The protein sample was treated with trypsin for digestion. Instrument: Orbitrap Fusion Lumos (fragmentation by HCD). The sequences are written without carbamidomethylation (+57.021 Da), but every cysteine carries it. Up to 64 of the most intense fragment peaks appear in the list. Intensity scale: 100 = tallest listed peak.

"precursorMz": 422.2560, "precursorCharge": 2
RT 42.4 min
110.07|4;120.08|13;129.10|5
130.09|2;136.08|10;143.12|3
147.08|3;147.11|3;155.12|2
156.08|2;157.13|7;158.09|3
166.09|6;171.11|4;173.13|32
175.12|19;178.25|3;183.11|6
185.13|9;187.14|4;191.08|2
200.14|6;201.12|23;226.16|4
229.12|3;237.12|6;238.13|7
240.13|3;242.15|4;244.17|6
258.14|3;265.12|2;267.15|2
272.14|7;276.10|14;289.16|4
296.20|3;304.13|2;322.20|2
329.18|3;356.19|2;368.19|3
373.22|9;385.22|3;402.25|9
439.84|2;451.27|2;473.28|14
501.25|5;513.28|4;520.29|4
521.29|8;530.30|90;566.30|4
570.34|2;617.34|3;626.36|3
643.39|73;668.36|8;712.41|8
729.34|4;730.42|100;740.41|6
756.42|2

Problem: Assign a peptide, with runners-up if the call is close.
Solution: ISLGALNR
ID confidence: 99%

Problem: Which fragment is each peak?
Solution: 730.42 y7, 530.30 y5, 643.39 y6, 173.13 a2, 201.12 b2, 175.12 y1, 473.28 y4, 185.13 AL internal, 402.25 y3, 712.41 y7-H2O, 157.13 AL-CO internal, 272.14 y2-NH3, 183.11 b2-H2O, 242.15 LGA internal, 171.11 LG internal, 289.16 y2, 513.28 y5-NH3, 143.12 LG-CO internal, 385.22 y3-NH3, 296.20 b3-H2O, 626.36 y6-NH3, 329.18 SLGA internal, 258.14 SLG internal, 158.09 y1-NH3, 240.13 SLG-H2O internal, 322.20 y6(2+), 356.19 GALN internal

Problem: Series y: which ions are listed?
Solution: y1, y2, y3, y4, y5, y6 and y7.